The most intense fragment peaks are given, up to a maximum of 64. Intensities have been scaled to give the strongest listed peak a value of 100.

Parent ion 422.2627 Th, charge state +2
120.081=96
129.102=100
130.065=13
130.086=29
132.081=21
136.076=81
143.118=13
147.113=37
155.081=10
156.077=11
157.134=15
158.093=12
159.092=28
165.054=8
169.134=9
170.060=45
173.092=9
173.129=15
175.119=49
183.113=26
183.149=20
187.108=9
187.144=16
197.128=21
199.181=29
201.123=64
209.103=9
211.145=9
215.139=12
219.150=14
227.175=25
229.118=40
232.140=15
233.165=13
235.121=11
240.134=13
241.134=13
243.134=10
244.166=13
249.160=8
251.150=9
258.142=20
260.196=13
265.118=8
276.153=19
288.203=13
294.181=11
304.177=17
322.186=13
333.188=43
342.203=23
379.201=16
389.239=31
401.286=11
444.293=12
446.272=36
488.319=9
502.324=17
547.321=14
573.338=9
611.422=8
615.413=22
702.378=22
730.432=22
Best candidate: LDLLLEK
Confidence in the match: 90%
Lower-ranked matches: none in contention
Chemical formula: C39H70N8O12; Precursor error: -0.6 ppm; Bond coverage: 6 of 6; Measured neutral mass: 842.511 Da
Fragment ions:
- 129.102: y1-H2O
- 130.086: y1-NH3
- 147.113: y1
- 201.123: a2
- 229.118: b2
- 258.142: y2-H2O
- 276.153: y2
- 342.203: b3
- 389.239: y3
- 502.324: y4
- 615.413: y5
- 730.432: y6

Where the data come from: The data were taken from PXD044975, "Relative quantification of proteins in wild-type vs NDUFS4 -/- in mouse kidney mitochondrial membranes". Source organism: Mus musculus. Sample conditions: material: kidney mitochondrial membranes; genotype: wild type; health: healthy; time: age 4-5 weeks. Protease used: trypsin. The measurements used Q Exactive HF as the mass spectrometer and HCD for fragmentation.